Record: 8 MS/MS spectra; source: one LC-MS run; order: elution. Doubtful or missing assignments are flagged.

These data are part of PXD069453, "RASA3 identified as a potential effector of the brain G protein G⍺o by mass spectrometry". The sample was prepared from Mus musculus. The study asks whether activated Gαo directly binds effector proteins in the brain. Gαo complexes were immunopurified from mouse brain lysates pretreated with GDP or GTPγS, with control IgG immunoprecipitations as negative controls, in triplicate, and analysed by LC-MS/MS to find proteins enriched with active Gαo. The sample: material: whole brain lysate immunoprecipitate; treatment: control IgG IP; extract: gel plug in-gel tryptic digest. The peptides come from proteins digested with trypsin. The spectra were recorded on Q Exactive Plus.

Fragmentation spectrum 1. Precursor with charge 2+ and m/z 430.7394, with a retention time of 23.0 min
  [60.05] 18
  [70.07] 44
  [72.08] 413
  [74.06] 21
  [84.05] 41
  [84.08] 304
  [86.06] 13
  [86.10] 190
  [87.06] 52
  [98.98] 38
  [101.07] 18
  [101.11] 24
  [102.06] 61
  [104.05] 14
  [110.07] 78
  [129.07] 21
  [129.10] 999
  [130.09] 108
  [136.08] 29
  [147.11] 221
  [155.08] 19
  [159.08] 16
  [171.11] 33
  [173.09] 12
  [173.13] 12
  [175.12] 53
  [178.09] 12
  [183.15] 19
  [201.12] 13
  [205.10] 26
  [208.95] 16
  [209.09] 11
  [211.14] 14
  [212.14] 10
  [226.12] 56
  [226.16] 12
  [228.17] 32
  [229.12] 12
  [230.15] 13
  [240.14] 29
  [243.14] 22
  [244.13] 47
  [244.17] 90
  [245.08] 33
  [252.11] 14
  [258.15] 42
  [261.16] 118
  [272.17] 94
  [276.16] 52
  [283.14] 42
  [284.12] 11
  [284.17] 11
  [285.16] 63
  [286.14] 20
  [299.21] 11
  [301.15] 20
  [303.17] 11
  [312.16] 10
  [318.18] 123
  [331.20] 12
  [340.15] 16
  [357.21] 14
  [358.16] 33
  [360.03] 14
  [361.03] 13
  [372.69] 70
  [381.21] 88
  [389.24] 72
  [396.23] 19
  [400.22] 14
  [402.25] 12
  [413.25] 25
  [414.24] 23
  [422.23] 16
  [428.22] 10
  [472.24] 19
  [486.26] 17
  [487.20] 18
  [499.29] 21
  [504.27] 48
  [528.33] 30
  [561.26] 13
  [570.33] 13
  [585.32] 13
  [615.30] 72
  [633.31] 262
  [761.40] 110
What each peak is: nothing assigned
Putative IDs: unidentified

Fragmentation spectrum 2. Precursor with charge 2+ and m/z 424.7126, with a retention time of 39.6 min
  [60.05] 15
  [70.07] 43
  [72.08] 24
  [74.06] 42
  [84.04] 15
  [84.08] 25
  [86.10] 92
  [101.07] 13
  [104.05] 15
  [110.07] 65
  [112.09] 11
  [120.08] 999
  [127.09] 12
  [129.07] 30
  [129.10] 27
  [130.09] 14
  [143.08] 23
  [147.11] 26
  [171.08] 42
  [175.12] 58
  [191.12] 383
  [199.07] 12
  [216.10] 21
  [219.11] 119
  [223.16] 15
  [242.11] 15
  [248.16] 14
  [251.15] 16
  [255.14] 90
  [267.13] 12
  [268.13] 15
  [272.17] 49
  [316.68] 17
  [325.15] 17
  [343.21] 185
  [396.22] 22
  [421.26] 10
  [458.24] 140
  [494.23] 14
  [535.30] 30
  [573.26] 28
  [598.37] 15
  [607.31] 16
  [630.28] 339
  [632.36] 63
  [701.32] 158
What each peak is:
- 86.10: L/I immonium
- 74.06: T immonium
- 171.08: b2
- 129.10: y1-H2O
- 147.11: y1
- 84.08: K-NH3 immonium
- 143.08: a2
- 607.31: y5
- 242.11: b3
- 60.05: S immonium
- 104.05: M immonium
- 248.16: y2
- 130.09: y1-NH3
- 494.23: y4
Putative IDs:
#1 [Delta:H(2)C(2)]-SGAIDMTK - low, 40%

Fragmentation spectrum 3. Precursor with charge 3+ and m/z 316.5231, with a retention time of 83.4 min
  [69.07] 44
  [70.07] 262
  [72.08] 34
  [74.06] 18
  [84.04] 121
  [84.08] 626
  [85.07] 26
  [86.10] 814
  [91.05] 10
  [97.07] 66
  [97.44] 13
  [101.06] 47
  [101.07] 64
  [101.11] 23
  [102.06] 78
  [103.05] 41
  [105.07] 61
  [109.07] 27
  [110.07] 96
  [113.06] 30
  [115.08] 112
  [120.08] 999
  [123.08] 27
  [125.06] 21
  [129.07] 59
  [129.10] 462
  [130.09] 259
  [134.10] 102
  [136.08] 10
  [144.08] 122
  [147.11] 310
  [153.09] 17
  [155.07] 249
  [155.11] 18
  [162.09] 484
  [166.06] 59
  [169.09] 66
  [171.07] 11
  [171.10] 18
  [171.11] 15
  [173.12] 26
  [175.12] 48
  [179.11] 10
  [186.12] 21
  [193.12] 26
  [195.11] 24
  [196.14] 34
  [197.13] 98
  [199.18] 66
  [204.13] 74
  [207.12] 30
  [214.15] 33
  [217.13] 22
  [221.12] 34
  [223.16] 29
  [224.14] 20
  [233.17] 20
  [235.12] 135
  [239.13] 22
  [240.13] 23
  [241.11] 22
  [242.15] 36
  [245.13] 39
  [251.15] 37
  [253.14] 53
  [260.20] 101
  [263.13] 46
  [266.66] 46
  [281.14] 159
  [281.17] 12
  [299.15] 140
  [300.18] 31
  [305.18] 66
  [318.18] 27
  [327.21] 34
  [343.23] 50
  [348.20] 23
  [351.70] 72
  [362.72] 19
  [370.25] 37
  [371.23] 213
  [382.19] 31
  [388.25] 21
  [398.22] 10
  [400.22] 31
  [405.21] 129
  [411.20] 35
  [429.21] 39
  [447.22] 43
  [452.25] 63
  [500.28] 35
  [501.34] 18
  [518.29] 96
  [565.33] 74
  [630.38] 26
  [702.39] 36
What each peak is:
- 120.08: F immonium
- 86.10: L/I immonium
- 84.08: K-NH3 immonium
- 162.09: a1
- 129.10: y1-H2O
- 147.11: y1
- 130.09: y1-NH3
- 371.23: y3-NH3
- 84.04: E-H2O immonium
- 260.20: y2
- 102.06: E immonium
- 101.07: Q immonium
- 447.22: b3
- 429.21: b3-H2O
- 370.25: y3-H2O
- 318.18: b2
- 630.38: y5
- 101.11: K immonium
- 388.25: y3
- 74.06: y1²⁺
- 501.34: y4
Putative IDs:
#1 [Acetyl]-FKELQIK - fairly high, 85%
Order taken from the database: F1-K2

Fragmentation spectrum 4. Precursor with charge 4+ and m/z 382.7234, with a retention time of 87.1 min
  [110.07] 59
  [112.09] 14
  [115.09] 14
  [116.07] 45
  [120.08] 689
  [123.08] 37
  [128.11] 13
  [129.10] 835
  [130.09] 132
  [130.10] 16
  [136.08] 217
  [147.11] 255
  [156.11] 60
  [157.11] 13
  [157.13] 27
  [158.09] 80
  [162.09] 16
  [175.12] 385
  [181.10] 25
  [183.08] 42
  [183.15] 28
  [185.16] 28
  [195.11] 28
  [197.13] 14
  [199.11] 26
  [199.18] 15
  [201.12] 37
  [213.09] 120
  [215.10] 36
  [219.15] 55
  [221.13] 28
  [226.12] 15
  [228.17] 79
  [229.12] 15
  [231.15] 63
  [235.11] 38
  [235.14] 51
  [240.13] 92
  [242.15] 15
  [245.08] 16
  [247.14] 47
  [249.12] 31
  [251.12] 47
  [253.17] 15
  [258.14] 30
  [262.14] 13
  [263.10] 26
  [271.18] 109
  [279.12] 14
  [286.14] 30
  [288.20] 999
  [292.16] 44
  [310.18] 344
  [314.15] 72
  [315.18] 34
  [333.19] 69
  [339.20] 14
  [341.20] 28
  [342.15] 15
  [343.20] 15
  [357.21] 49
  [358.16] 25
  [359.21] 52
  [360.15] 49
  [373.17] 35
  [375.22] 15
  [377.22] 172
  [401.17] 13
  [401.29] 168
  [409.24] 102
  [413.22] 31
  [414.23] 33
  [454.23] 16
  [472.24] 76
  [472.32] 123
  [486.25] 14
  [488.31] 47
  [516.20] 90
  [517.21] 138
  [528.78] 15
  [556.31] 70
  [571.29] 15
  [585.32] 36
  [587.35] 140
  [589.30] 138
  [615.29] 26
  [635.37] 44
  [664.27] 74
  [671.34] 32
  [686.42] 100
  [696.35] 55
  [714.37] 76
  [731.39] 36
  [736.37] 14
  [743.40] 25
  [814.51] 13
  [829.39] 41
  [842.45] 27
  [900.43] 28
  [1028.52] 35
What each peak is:
- 288.20: y2
- 175.12: y1
- 401.29: y3
- 587.35: y5
- 472.32: y4
- 271.18: y2-NH3
- 686.42: y6
- 158.09: y1-NH3
- 228.17: b2
- 472.24: b4
- 714.37: b6
- 696.35: b6-H2O
- 357.21: b3
- 585.32: b5
- 373.17: internal-KED
- 414.23: b11³⁺
- 413.22: b7-NH3²⁺
- 286.14: internal-VN[Deamidated]A
- 358.16: internal-EDL
- 454.23: b4-H2O
- 528.78: b9²⁺
- 343.20: internal-KVN[Deamidated]
- 112.09: R-NH3 immonium
- 339.20: b3-H2O
- 814.51: y7
- 157.11: y1-H2O
Putative IDs:
#1 VKEDLEKVN[Deamidated]AILR - high, 99%
Species: Mus musculus; Order taken from the database: V1-K2

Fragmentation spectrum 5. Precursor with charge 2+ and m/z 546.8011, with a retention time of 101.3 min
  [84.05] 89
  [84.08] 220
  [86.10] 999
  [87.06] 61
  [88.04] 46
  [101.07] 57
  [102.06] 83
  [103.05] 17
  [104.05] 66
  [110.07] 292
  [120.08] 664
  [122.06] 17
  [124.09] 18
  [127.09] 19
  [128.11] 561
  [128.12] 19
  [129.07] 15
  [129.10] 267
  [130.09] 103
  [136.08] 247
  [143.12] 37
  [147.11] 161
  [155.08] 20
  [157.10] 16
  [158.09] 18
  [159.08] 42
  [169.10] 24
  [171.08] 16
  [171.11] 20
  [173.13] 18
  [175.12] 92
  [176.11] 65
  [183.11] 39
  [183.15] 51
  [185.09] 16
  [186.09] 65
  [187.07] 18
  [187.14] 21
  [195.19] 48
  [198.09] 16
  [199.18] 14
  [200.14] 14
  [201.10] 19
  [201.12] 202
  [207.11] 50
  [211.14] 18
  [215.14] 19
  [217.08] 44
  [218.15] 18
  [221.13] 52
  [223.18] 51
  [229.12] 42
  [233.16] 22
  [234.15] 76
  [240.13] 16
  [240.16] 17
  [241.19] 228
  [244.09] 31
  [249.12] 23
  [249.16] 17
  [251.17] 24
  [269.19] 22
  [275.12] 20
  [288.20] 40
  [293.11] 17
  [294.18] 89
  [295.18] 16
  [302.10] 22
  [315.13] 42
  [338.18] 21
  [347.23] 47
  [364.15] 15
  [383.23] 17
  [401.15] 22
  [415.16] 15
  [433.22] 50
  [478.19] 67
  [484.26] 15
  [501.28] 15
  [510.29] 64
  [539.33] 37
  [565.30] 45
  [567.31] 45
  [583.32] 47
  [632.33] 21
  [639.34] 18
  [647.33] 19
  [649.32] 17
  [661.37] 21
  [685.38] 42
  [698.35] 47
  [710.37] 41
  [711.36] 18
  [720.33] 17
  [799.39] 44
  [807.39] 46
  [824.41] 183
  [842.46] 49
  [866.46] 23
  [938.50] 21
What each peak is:
- 86.10: L/I immonium
- 128.11: a1
- 129.10: y1-H2O
- 136.08: Y immonium
- 241.19: a2
- 84.08: K-NH3 immonium
- 201.12: internal-IS
- 824.41: y7
- 147.11: y1
- 130.09: y1-NH3
- 84.05: E-H2O immonium
- 102.06: E immonium
- 234.15: y2
- 478.19: internal-NAEY
- 186.09: internal-NA
- 510.29: y4
- 87.06: N immonium
- 347.23: y3
- 807.39: y7-NH3
- 565.30: b5-H2O
- 315.13: internal-NAE
- 710.37: y6
- 183.11: internal-IS-H2O
- 251.17: b2-H2O
- 269.19: b2
- 173.13: internal-IS-CO
- 158.09: internal-NA-CO
- 639.34: y5
- 383.23: b3
- 293.11: internal-EY
Putative IDs:
#1 [Acetyl]-LLNAEYISK - medium, 70%

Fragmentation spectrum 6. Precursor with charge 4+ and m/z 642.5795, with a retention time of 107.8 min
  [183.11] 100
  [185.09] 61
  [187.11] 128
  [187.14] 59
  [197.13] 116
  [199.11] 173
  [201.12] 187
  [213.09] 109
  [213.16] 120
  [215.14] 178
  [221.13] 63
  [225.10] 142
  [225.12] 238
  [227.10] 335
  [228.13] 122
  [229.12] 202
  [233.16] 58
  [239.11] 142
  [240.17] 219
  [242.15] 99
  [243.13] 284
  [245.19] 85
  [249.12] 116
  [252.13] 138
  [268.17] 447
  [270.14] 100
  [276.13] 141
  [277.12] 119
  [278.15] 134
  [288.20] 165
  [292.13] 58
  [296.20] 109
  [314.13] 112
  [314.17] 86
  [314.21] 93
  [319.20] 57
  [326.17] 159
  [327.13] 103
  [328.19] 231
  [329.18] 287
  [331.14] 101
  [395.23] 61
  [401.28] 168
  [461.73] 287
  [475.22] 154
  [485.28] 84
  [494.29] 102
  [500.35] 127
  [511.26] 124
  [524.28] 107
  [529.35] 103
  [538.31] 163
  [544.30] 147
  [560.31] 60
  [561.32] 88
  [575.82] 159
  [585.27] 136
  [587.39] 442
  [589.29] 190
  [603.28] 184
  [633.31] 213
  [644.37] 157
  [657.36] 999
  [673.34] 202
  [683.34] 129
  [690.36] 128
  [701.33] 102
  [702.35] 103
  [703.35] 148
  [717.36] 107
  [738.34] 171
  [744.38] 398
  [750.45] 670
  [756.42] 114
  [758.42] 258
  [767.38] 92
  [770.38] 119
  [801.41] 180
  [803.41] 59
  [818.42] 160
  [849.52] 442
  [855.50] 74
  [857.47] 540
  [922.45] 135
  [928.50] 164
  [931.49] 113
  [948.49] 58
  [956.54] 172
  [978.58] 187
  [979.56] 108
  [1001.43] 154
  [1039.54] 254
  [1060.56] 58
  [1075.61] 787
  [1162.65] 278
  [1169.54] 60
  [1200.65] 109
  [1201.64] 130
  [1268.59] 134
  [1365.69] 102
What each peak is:
- 1075.61: y9
- 750.45: y6
- 268.17: b2
- 587.39: y5
- 849.52: y7
- 1162.65: y10
- 240.17: a2
- 738.34: b13-NH3²⁺
- 401.28: y3
- 288.20: y2
- 538.31: y9²⁺
- 326.17: internal-PEV
- 585.27: b10²⁺
- 1268.59: b11
- 500.35: y4
- 314.13: internal-SPE
- 767.38: y20³⁺
Putative IDs:
#1 [Delta:H(2)C(2)]-IQTDTC[Carbamidomethyl]HSTVVHSPEVYSVIIR - medium, 70%

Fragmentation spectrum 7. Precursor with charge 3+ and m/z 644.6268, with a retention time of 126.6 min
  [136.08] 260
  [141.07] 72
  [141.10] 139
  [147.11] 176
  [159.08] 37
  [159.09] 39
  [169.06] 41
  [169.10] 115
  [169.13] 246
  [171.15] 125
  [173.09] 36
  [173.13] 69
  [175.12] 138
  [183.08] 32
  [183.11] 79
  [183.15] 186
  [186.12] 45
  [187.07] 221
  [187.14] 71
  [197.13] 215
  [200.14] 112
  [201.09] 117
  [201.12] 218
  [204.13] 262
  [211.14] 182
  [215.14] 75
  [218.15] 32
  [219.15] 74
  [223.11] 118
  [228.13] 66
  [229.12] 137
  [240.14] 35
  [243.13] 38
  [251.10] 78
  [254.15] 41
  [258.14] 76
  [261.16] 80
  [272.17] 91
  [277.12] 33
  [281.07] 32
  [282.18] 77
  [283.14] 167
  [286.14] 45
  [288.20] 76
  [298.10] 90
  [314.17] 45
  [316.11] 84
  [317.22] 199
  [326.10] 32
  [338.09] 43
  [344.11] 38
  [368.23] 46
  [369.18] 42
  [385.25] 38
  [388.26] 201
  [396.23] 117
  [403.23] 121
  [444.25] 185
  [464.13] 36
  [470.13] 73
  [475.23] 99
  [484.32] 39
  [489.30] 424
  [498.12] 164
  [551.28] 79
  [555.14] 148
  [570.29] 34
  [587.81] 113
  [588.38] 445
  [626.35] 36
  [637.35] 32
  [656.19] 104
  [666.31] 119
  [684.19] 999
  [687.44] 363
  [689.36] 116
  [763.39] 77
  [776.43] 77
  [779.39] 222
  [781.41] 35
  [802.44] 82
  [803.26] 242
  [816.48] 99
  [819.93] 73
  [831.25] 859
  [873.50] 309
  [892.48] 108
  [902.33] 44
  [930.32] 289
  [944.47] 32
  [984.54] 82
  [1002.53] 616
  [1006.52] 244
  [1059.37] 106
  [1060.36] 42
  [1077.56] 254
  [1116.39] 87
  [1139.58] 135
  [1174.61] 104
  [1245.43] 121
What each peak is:
- 684.19: b6
- 831.25: b7
- 489.30: y5
- 687.44: y7
- 873.50: y9
- 930.32: b8
- 204.13: y2
- 803.26: a7
- 187.07: internal-GE
- 201.12: internal-VT
- 388.26: y4
- 317.22: y3
- 147.11: y1
- 498.12: b4
- 555.14: b5
- 229.12: internal-VE
- 1245.43: b11
- 689.36: y13²⁺
- 1059.37: b9
- 656.19: a6
- 816.48: y8
- 298.10: internal-EGE-H2O
- 1116.39: b10
- 316.11: internal-EGE
- 984.54: y10-H2O
- 183.11: internal-VT-H2O
- 470.13: a4
- 173.13: internal-VT-CO
- 286.14: internal-VEG
- 186.12: y2-H2O
- 902.33: a8
- 338.09: b3
- 169.06: internal-GE-H2O
- 385.25: internal-VTAL
- 159.08: internal-GE-CO
- 173.09: internal-TA
- 277.12: internal-EF
- 281.07: b2
Putative IDs:
#1 C[Pyro-carbamidomethyl]HGC[Carbamidomethyl]GEFVEGEVVTALGK - medium, 75%

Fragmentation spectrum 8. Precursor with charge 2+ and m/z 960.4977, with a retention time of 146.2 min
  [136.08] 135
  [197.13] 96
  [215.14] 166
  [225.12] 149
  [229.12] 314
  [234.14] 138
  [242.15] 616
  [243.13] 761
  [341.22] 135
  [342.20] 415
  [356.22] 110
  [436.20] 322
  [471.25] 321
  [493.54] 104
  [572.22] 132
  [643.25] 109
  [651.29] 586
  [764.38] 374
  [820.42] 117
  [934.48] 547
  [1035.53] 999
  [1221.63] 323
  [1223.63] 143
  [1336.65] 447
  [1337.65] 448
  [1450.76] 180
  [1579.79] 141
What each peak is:
- 1035.53: y10
- 243.13: internal-EL
- 242.15: b2
- 651.29: y6
- 934.48: y9
- 1337.65: y13 13C
- 1336.65: y13
- 342.20: internal-VEL
- 764.38: y7
- 1221.63: y12
- 436.20: y4
- 229.12: internal-VE
- 215.14: internal-EL-CO
- 225.12: b2-NH3
- 234.14: y2
- 341.22: b3
Putative IDs:
#1 LQVELDSVTGLLSQSDSK isolated at M+1 - low, 60%
#2 LQ[Deamidated]VELDSVTGLLSQSDSK - very low, 20%